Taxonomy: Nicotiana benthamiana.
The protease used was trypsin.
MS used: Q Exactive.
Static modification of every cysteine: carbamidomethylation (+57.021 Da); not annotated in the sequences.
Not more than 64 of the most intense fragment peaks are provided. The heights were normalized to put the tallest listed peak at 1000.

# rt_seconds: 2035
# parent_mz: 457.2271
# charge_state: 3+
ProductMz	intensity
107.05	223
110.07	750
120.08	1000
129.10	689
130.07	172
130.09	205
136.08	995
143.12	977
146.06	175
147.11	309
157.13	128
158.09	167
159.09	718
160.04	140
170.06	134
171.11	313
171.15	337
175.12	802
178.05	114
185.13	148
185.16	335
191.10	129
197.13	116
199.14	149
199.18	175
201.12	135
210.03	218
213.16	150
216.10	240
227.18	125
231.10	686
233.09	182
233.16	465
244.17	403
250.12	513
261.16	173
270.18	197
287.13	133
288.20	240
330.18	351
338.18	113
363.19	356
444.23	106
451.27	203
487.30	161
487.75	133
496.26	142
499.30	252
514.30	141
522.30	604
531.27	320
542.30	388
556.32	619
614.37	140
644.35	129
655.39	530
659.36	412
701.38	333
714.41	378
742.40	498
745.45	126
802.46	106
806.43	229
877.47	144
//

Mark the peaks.
175.12 y_1
338.18 y_2
451.27 y_3
522.30 y_4
659.36 y_5
330.18 y_5²⁺
806.43 y_6
877.47 y_7
496.26 y_8²⁺
158.09 y_1-NH3
487.75 y_8-NH3²⁺
250.12 a_2
287.13 int. TNA
110.07 immonium H
120.08 immonium F
136.08 immonium Y

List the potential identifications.
1) NYTNAFHALYR (confidence 99%)

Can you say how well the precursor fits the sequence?
Theoretical m/z 457.2264; mass error +1.4 ppm.

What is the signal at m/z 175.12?
The ion observed at m/z 175.12 is y_1. It represents the last residue (R), charge 1+.

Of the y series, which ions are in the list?
y1, y2, y3, y4, y5, y6, y7 and y8.

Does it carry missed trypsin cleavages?
None were missed.